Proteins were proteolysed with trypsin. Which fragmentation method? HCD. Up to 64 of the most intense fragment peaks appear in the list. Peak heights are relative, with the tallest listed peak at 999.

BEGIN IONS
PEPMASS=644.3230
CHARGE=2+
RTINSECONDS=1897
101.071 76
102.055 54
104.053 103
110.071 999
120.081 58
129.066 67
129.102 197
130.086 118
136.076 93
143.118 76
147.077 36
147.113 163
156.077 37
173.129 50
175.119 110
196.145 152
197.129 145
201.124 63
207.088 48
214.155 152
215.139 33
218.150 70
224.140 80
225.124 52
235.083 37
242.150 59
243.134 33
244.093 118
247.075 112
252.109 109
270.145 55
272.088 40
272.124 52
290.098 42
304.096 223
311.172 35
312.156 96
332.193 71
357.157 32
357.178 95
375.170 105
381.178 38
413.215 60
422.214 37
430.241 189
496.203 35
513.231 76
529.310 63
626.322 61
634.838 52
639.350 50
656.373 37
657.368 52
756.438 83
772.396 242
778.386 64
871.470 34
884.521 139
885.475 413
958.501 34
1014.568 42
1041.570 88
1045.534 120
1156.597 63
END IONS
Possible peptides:
#1 MDGVLENVPSAR (0.99)
PTMs: none
Molecular formula: C53H90N16O19S
Mass error: +2.0 ppm
Backbone bonds with an ion: 8 of 11
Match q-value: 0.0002
Specificity: one end was not made by the enzyme
Peak assignments:
mz,ion
102.055,imm. E
104.053,imm. M
175.119,y1
247.075,b2
272.124,DGV internal
304.096,b3
311.172,NVP internal
357.178,LEN internal
413.215,y4-NH3
430.241,y4
529.310,y5
626.322,y6-NH3
772.396,y7
885.475,y8
1041.570,y10
1156.597,y11